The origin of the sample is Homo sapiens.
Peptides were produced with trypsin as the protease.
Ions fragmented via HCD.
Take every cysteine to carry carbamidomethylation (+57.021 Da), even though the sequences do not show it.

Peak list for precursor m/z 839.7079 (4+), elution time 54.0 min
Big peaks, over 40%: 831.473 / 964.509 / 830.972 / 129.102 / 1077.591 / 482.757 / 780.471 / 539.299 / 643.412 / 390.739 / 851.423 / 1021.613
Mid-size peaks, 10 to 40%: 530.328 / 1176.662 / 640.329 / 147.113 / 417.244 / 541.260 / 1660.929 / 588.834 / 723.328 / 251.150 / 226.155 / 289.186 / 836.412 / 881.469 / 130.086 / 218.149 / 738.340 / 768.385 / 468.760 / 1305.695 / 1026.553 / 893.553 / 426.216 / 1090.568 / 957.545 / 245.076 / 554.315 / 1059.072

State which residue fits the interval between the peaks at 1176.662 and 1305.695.
That is a gap of 129.033, so it matches glutamate (E) (residue mass 129.043).

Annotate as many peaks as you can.
831.473 (y16++ iso1); 964.509 (b8); 830.972 (y16++); 129.102 (y1-H2O); 1077.591 (b9); 482.757 (b8++); 780.471 (y7); 539.299 (b9++); 643.412 (y6); 390.739 (y7++); 851.423 (b7); 1021.613 (y10); 530.328 (y5); 1176.662 (b10); 640.329 (int. PKDEAV); 147.113 (y1); 417.244 (y4); 541.260 (int. PKDEA); 1660.929 (y16); 588.834 (b10++); 251.150 (int. LH); 226.155 (int. PK); 289.186 (y3); 130.086 (y1-NH3); 218.149 (y2); 738.340 (b6); 1305.695 (b11); 893.553 (y8); 426.216 (b7++); 1090.568 (y21++); 245.076 (int. DE); 554.315 (y16+++)

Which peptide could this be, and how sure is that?
KLHDEDLLLVEGM[+15.9949]SVPKDEAVGALHLIQAAK, secure